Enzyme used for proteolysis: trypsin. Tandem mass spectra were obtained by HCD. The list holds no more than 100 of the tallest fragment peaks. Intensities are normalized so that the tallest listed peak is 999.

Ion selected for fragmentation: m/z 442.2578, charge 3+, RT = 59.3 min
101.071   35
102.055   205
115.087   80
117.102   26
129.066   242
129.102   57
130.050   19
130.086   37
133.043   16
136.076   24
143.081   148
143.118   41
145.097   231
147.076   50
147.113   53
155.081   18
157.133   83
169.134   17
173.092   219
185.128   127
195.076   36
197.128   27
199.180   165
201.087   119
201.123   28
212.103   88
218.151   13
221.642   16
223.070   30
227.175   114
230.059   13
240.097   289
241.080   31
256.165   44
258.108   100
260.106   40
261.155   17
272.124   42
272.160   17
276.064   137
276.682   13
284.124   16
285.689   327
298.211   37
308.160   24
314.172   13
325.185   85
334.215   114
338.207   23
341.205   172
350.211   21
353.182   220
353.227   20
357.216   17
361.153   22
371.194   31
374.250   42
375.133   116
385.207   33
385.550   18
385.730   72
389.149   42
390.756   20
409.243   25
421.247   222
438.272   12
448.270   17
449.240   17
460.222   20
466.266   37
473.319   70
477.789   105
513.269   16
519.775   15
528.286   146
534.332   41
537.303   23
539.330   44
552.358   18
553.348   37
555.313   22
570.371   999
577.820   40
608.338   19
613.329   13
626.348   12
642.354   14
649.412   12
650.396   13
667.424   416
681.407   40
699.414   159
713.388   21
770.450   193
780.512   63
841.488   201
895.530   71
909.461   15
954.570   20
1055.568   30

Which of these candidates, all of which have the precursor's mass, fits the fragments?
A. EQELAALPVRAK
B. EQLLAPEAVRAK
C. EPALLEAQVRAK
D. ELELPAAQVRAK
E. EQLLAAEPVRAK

E, which is EQLLAAEPVRAK.

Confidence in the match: confident
Fragment matches: imm(Q) = 101.071, a1 = 102.055, internal AA-28 = 115.087, y1-18 = 129.102, y1-17 = 130.086, internal AA = 143.081, y1 = 147.113, internal LA-28 = 157.133, internal PV-28 = 169.134, internal LA = 185.128, internal PV = 197.128, internal LL-28 = 199.180, internal AE = 201.087, y2-17 = 201.123, y2 = 218.151, internal LL = 227.175, b2-18 = 240.097, b2-17 = 241.080, internal LAA = 256.165, b2 = 258.108, internal AAE = 272.124, y5^2 = 285.689, internal LLA = 298.211, y6-18^2 = 341.205, y6^2 = 350.211, b3-18 = 353.182, internal PVR = 353.227, b3 = 371.194, y3 = 374.250, internal LAAE = 385.207, y7^2 = 385.730, y8^2 = 421.247, b4-18 = 466.266, y4 = 473.319, y9^2 = 477.789, y10^2 = 534.332, b5-18 = 537.303, y5-17 = 553.348, b5 = 555.313, y5 = 570.371, b6-18 = 608.338, b6 = 626.348, y6-18 = 681.407, y6 = 699.414, y7 = 770.450, y8 = 841.488, y9 = 954.570
Likely also present: TAVC(+57.02)DIPPRGLK [z=3] - b2 = 173.092, b3 = 272.160, y6 = 667.424, y7 = 780.512, y8 = 895.530, y9 = 1055.568